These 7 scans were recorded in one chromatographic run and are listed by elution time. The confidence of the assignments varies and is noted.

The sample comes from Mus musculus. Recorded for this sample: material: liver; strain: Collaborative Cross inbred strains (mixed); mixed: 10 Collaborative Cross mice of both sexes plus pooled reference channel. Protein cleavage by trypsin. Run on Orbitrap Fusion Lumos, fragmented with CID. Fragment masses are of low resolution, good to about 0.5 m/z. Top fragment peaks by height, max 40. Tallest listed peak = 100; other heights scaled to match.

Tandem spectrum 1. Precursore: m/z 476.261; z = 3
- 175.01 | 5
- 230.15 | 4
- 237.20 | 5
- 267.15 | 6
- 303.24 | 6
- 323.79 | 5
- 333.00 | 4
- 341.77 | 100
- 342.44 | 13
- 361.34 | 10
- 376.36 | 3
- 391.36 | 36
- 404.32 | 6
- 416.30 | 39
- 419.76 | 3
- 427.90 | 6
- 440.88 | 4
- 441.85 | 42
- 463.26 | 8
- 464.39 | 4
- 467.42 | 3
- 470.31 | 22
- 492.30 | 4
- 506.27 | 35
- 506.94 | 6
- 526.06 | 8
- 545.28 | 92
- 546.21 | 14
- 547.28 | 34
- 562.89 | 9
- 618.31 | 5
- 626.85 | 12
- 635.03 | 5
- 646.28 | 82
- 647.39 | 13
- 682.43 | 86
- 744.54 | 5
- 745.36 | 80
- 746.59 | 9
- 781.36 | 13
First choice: [TMT6plex]-MDAVVHEIQR
Est. probability: 99%
Protein: Cytochrome P450 2E1 (Cyp2e1, Q05421)
Organism: Mus musculus
Assignments:
- 175.01 | 5 (y1)
- 230.15 | 4 (?)
- 237.20 | 5 (?)
- 267.15 | 6 (?)
- 303.24 | 6 (y2)
- 323.79 | 5 (?)
- 333.00 | 4 (?)
- 341.77 | 100 (y5²⁺)
- 342.44 | 13 (?)
- 361.34 | 10 (b1)
- 376.36 | 3 (?)
- 391.36 | 36 (y6²⁺)
- 404.32 | 6 (?)
- 416.30 | 39 (y3)
- 419.76 | 3 (?)
- 427.90 | 6 (?)
- 440.88 | 4 (y7²⁺)
- 441.85 | 42 (b6²⁺)
- 463.26 | 8 (?)
- 464.39 | 4 (?)
- 467.42 | 3 (?)
- 470.31 | 22 (prec-H2O³⁺)
- 492.30 | 4 (?)
- 506.27 | 35 (b7²⁺)
- 506.94 | 6 (?)
- 526.06 | 8 (?)
- 545.28 | 92 (y4)
- 546.21 | 14 (y4 M+1)
- 547.28 | 34 (b3)
- 562.89 | 9 (b8²⁺)
- 618.31 | 5 (?)
- 626.85 | 12 (b9²⁺)
- 635.03 | 5 (?)
- 646.28 | 82 (b4)
- 647.39 | 13 (b4 M+1)
- 682.43 | 86 (y5)
- 744.54 | 5 (?)
- 745.36 | 80 (b5)
- 746.59 | 9 (?)
- 781.36 | 13 (y6)

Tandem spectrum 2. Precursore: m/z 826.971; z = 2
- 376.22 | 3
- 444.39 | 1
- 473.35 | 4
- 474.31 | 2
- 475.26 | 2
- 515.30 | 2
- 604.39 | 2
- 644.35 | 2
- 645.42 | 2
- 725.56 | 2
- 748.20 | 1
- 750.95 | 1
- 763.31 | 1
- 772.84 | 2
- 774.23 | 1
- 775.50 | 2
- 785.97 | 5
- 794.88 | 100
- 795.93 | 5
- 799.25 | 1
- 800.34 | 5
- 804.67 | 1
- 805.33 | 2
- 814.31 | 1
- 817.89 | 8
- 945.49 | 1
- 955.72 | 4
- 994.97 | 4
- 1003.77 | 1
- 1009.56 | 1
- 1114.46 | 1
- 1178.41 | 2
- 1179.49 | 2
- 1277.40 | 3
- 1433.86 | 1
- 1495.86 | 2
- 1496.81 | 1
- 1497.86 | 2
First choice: [TMT6plex]-TLAESM[Oxidation]GIEVK[TMT6plex] picked at isotope +1
Est. probability: 85%
Protein: Tyrosine aminotransferase (Tat, Q8QZR1)
Organism: Mus musculus
Assignments:
- 376.22 | 3 (y1)
- 444.39 | 1 (?)
- 473.35 | 4 (?)
- 474.31 | 2 (?)
- 475.26 | 2 (y2)
- 515.30 | 2 (b3)
- 604.39 | 2 (y3)
- 644.35 | 2 (b4)
- 645.42 | 2 (?)
- 725.56 | 2 (?)
- 748.20 | 1 (?)
- 750.95 | 1 (?)
- 763.31 | 1 (?)
- 772.84 | 2 (?)
- 774.23 | 1 (?)
- 775.50 | 2 (?)
- 785.97 | 5 (?)
- 794.88 | 100 (?)
- 795.93 | 5 (?)
- 799.25 | 1 (?)
- 800.34 | 5 (?)
- 804.67 | 1 (?)
- 805.33 | 2 (?)
- 814.31 | 1 (?)
- 817.89 | 8 (?)
- 945.49 | 1 (?)
- 955.72 | 4 (?)
- 994.97 | 4 (?)
- 1003.77 | 1 (?)
- 1009.56 | 1 (?)
- 1114.46 | 1 (?)
- 1178.41 | 2 (?)
- 1179.49 | 2 (?)
- 1277.40 | 3 (?)
- 1433.86 | 1 (?)
- 1495.86 | 2 (?)
- 1496.81 | 1 (?)
- 1497.86 | 2 (?)

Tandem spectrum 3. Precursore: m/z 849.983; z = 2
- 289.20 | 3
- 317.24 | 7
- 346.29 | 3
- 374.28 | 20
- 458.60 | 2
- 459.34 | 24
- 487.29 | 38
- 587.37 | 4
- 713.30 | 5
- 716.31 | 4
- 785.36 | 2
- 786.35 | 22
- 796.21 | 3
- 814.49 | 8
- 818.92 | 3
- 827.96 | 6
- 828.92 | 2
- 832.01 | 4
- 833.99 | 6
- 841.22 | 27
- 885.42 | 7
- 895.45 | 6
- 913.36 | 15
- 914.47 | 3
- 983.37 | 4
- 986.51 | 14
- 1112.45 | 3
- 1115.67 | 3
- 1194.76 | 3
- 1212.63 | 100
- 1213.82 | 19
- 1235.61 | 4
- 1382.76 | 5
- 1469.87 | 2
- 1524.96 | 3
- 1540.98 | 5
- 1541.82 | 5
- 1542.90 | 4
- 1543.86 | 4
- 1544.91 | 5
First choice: [TMT6plex]-SGIPETVPLSTVNR
Est. probability: 99%
Assignments:
- 289.20 | 3 (?)
- 317.24 | 7 (b1)
- 346.29 | 3 (a2)
- 374.28 | 20 (b2)
- 458.60 | 2 (?)
- 459.34 | 24 (a3)
- 487.29 | 38 (b3)
- 587.37 | 4 (?)
- 713.30 | 5 (b5)
- 716.31 | 4 (?)
- 785.36 | 2 (?)
- 786.35 | 22 (y7)
- 796.21 | 3 (?)
- 814.49 | 8 (b6)
- 818.92 | 3 (?)
- 827.96 | 6 (?)
- 828.92 | 2 (?)
- 832.01 | 4 (?)
- 833.99 | 6 (?)
- 841.22 | 27 (prec-H2O²⁺)
- 885.42 | 7 (?)
- 895.45 | 6 (b7-H2O)
- 913.36 | 15 (b7)
- 914.47 | 3 (b7 M+1)
- 983.37 | 4 (?)
- 986.51 | 14 (y9)
- 1112.45 | 3 (?)
- 1115.67 | 3 (y10)
- 1194.76 | 3 (y11-H2O)
- 1212.63 | 100 (y11)
- 1213.82 | 19 (y11 M+1)
- 1235.61 | 4 (?)
- 1382.76 | 5 (?)
- 1469.87 | 2 (?)
- 1524.96 | 3 (b13)
- 1540.98 | 5 (?)
- 1541.82 | 5 (?)
- 1542.90 | 4 (?)
- 1543.86 | 4 (?)
- 1544.91 | 5 (?)

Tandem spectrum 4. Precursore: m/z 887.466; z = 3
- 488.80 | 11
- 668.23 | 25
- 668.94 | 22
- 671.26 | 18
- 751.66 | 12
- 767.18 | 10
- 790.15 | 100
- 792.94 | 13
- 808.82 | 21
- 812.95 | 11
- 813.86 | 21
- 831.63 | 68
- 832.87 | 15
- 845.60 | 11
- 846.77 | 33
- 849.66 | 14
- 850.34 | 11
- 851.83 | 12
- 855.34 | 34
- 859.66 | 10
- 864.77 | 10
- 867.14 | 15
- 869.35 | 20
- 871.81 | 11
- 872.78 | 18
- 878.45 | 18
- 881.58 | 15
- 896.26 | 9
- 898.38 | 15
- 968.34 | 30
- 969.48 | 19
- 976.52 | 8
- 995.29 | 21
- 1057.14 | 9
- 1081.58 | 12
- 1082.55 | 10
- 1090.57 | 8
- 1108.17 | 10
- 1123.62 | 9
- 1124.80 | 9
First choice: [TMT6plex]-K[TMT6plex]MEEFPDQDISPLPQPSSR picked at isotope +1
Est. probability: 90%
Protein: NFATC2-interacting protein (Nfatc2ip, O09130)
Organism: Mus musculus
Assignments:
- 488.80 | 11 (b4²⁺)
- 668.23 | 25 (b7²⁺)
- 668.94 | 22 (?)
- 671.26 | 18 (y6)
- 751.66 | 12 (?)
- 767.18 | 10 (?)
- 790.15 | 100 (b9²⁺)
- 792.94 | 13 (?)
- 808.82 | 21 (?)
- 812.95 | 11 (?)
- 813.86 | 21 (?)
- 831.63 | 68 (?)
- 832.87 | 15 (?)
- 845.60 | 11 (?)
- 846.77 | 33 (b10²⁺)
- 849.66 | 14 (?)
- 850.34 | 11 (?)
- 851.83 | 12 (?)
- 855.34 | 34 (?)
- 859.66 | 10 (?)
- 864.77 | 10 (?)
- 867.14 | 15 (?)
- 869.35 | 20 (?)
- 871.81 | 11 (?)
- 872.78 | 18 (?)
- 878.45 | 18 (?)
- 881.58 | 15 (?)
- 896.26 | 9 (?)
- 898.38 | 15 (?)
- 968.34 | 30 (y9)
- 969.48 | 19 (y9 M+1)
- 976.52 | 8 (b4)
- 995.29 | 21 (b13²⁺)
- 1057.14 | 9 (?)
- 1081.58 | 12 (y10)
- 1082.55 | 10 (?)
- 1090.57 | 8 (?)
- 1108.17 | 10 (?)
- 1123.62 | 9 (b5)
- 1124.80 | 9 (?)

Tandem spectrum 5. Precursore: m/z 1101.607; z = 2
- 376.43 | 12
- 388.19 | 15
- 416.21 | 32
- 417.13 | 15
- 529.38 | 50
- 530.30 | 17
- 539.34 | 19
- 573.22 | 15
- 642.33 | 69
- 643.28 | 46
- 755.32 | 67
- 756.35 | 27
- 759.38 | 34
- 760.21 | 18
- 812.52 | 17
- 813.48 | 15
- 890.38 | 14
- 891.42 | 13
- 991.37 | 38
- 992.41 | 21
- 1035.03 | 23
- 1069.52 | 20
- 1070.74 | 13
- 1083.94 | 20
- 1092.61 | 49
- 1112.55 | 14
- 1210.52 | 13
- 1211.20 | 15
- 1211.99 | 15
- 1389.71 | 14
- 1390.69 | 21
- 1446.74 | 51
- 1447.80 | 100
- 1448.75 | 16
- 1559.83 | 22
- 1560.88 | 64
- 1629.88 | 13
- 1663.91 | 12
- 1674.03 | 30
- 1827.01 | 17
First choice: [TMT6plex]-GEILIGGQNVTMGYYK[TMT6plex] picked at isotope +1
Est. probability: 70%
Other contenders: [TMT6plex]-GEILIGGQN[Deamidated]VTMGYYK[TMT6plex] (20%); [TMT6plex]-GEILIGGQ[Deamidated]NVTMGYYK[TMT6plex] (5%)
Protein: Fatty acid CoA ligase Acsl3 (Acsl3, Q9CZW4)
Organism: Mus musculus
Assignments (top candidate):
- 376.43 | 12 (y1)
- 388.19 | 15 (a2)
- 416.21 | 32 (b2)
- 417.13 | 15 (?)
- 529.38 | 50 (b3)
- 530.30 | 17 (b3 M+1)
- 539.34 | 19 (y2)
- 573.22 | 15 (?)
- 642.33 | 69 (b4)
- 643.28 | 46 (?)
- 755.32 | 67 (b5)
- 756.35 | 27 (b5 M+1)
- 759.38 | 34 (y4)
- 760.21 | 18 (y4 M+1)
- 812.52 | 17 (b6)
- 813.48 | 15 (?)
- 890.38 | 14 (y5)
- 891.42 | 13 (?)
- 991.37 | 38 (y6)
- 992.41 | 21 (y6 M+1)
- 1035.03 | 23 (?)
- 1069.52 | 20 (?)
- 1070.74 | 13 (?)
- 1083.94 | 20 (?)
- 1092.61 | 49 (?)
- 1112.55 | 14 (?)
- 1210.52 | 13 (?)
- 1211.20 | 15 (?)
- 1211.99 | 15 (?)
- 1389.71 | 14 (y10)
- 1390.69 | 21 (?)
- 1446.74 | 51 (y11)
- 1447.80 | 100 (?)
- 1448.75 | 16 (?)
- 1559.83 | 22 (y12)
- 1560.88 | 64 (?)
- 1629.88 | 13 (?)
- 1663.91 | 12 (?)
- 1674.03 | 30 (?)
- 1827.01 | 17 (?)

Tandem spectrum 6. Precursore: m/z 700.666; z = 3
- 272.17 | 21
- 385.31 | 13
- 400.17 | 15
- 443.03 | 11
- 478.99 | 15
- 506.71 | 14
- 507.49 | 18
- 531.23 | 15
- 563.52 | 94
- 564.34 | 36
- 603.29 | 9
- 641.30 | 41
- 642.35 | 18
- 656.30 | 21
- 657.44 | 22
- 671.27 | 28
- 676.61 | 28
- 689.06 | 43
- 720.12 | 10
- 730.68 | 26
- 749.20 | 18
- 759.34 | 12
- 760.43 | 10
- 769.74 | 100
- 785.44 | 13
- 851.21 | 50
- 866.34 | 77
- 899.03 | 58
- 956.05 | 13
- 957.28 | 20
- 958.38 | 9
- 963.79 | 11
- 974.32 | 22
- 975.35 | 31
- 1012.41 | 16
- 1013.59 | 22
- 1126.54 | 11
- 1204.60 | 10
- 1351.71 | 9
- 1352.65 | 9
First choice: [TMT6plex]-PGDAAPMGYDFWYQPR
Est. probability: 90%
Protein: Methanethiol oxidase (Selenbp1, P17563)
Organism: Mus musculus
Assignments:
- 272.17 | 21 (y2)
- 385.31 | 13 (?)
- 400.17 | 15 (y3)
- 443.03 | 11 (?)
- 478.99 | 15 (?)
- 506.71 | 14 (y7²⁺)
- 507.49 | 18 (?)
- 531.23 | 15 (?)
- 563.52 | 94 (?)
- 564.34 | 36 (?)
- 603.29 | 9 (?)
- 641.30 | 41 (b5)
- 642.35 | 18 (b5 M+1)
- 656.30 | 21 (?)
- 657.44 | 22 (?)
- 671.27 | 28 (?)
- 676.61 | 28 (b11²⁺)
- 689.06 | 43 (?)
- 720.12 | 10 (?)
- 730.68 | 26 (y11²⁺)
- 749.20 | 18 (y5)
- 759.34 | 12 (?)
- 760.43 | 10 (?)
- 769.74 | 100 (b12²⁺)
- 785.44 | 13 (?)
- 851.21 | 50 (b13²⁺)
- 866.34 | 77 (?)
- 899.03 | 58 (?)
- 956.05 | 13 (?)
- 957.28 | 20 (?)
- 958.38 | 9 (?)
- 963.79 | 11 (b15²⁺)
- 974.32 | 22 (?)
- 975.35 | 31 (?)
- 1012.41 | 16 (?)
- 1013.59 | 22 (?)
- 1126.54 | 11 (?)
- 1204.60 | 10 (b10)
- 1351.71 | 9 (b11)
- 1352.65 | 9 (b11 M+1)

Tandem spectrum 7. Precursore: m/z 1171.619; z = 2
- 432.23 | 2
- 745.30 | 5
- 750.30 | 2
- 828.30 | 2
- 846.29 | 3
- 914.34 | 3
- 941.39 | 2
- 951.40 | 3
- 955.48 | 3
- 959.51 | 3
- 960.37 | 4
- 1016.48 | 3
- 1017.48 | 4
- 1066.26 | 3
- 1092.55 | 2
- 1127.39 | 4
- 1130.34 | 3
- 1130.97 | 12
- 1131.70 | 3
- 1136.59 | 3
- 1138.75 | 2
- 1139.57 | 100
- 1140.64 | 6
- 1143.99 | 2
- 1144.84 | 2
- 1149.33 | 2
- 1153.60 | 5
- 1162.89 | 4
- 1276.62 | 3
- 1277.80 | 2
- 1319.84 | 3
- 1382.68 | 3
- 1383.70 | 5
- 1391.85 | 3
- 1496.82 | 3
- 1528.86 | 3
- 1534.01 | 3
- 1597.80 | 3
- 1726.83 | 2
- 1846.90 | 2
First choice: [TMT6plex]-SDALETLGFLN[Deamidated]HYQM[Oxidation]K[TMT6plex]
Est. probability: 85%
Protein: Heterogeneous nuclear ribonucleoprotein L (Hnrnpl, Q8R081)
Organism: Mus musculus
Assignments:
- 432.23 | 2 (b2)
- 745.30 | 5 (b5)
- 750.30 | 2 (?)
- 828.30 | 2 (b6-H2O)
- 846.29 | 3 (b6)
- 914.34 | 3 (?)
- 941.39 | 2 (b7-H2O)
- 951.40 | 3 (y5)
- 955.48 | 3 (?)
- 959.51 | 3 (b7)
- 960.37 | 4 (?)
- 1016.48 | 3 (b8)
- 1017.48 | 4 (?)
- 1066.26 | 3 (?)
- 1092.55 | 2 (?)
- 1127.39 | 4 (?)
- 1130.34 | 3 (?)
- 1130.97 | 12 (?)
- 1131.70 | 3 (?)
- 1136.59 | 3 (?)
- 1138.75 | 2 (?)
- 1139.57 | 100 (?)
- 1140.64 | 6 (?)
- 1143.99 | 2 (?)
- 1144.84 | 2 (?)
- 1149.33 | 2 (?)
- 1153.60 | 5 (?)
- 1162.89 | 4 (?)
- 1276.62 | 3 (b10)
- 1277.80 | 2 (b10 M+1)
- 1319.84 | 3 (?)
- 1382.68 | 3 (?)
- 1383.70 | 5 (y9)
- 1391.85 | 3 (b11)
- 1496.82 | 3 (y10)
- 1528.86 | 3 (b12)
- 1534.01 | 3 (?)
- 1597.80 | 3 (y11)
- 1726.83 | 2 (y12)
- 1846.90 | 2 (?)